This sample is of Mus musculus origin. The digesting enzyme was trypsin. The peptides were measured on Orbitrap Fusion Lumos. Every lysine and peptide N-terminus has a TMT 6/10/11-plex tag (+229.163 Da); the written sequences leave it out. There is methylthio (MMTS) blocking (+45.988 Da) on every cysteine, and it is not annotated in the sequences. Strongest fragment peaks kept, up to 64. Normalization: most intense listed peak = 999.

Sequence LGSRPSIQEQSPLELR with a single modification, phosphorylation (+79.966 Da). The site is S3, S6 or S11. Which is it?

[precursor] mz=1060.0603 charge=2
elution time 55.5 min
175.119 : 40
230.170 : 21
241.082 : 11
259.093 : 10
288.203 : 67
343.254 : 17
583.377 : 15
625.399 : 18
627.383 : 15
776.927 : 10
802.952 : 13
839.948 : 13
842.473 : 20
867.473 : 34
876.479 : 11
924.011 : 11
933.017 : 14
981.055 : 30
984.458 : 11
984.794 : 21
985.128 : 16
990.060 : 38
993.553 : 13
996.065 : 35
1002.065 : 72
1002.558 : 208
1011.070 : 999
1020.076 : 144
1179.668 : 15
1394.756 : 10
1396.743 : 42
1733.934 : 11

The peptide is LGS(+79.97)RPSIQEQSPLELR; the site is S3. Supporting ion data: y13++ at 776.927 and y12 at 1396.743. Fit: S3, not S6. The evidence from y13++ at 776.927, y7 at 842.473 and y12 at 1396.743 fits S3 and not S11.

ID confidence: 0.99
Annotated peaks:
y1 +R: 175.119
y2 +L: 288.203
y5 +PLE: 627.383
y7 +QS: 842.473
y12: 1396.743
y13++ +R: 776.927
b1 +L: 343.254
y15-H3PO4++: 839.948
b4-H3PO4: 625.399
b9-H3PO4: 1179.668
b11-H3PO4: 1394.756
b13-H3PO4++: 802.952
b14-H3PO4: 1733.934
b14-H3PO4++: 867.473
b15-H3PO4++: 924.011
precursor-H3PO4++: 1011.070
tag ion: 230.170